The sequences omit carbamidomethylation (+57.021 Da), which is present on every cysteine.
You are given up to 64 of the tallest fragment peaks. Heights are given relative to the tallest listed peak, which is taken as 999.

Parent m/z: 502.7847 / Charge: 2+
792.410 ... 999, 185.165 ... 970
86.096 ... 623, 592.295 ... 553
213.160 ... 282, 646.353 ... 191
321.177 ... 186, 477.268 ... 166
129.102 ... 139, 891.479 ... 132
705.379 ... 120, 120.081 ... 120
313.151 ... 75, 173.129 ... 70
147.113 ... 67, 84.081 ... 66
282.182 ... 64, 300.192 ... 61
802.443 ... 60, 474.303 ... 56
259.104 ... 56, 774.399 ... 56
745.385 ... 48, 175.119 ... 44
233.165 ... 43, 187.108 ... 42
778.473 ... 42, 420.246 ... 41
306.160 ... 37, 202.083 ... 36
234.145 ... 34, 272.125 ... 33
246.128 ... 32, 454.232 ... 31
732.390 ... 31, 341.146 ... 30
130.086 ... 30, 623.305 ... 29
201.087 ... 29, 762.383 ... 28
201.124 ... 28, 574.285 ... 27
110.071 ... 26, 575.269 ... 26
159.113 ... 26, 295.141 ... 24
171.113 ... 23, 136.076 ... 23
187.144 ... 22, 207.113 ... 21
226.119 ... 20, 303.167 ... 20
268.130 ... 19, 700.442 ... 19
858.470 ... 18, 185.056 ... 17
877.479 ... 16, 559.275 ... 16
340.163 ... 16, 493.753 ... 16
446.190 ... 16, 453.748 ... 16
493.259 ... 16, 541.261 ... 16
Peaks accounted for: {"y1+ +K": 147.113, "y2+ +S": 234.145, "y3+ +S": 321.177, "y4+ +V": 420.246, "y5+ +G": 477.268, "y6+ +N[Deamidated]": 592.295, "y7+ +I": 705.379, "y8+ +S": 792.410, "y9+ +V": 891.479, "b2+ +IV": 213.160, "b3+ +S": 300.192, "y1-H2O+": 129.102, "y1-NH3+": 130.086, "y3-H2O+": 303.167, "y6-H2O+": 574.285, "y6-NH3+": 575.269, "y8-H2O+": 774.399, "b3-H2O+": 282.182, "a2+": 185.165, "internal VS-CO": 159.113, "internal SI-CO": 173.129, "internal VS": 187.108, "internal SI": 201.124, "internal N[Deamidated]GV": 272.125, "imm. K-NH3": 84.081, "imm. L/I": 86.096}
Shortlist:
1. IVSIN[Deamidated]GVSSK: 0.99
Modifications: deamidation on N5; Precursor error: -0.1 ppm; Explained intensity: 78%; Cleavages seen: 9 of 9; Observed mass: 1003.555 Da; Order not fixed by the main ion series: none

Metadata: Sample: Prevotella intermedia ATCC 25611 = DSM 20706. Recorded for this sample: strain: ATCC 25611. The protein sample was treated with trypsin for digestion. Instrument of acquisition: Orbitrap Fusion Lumos.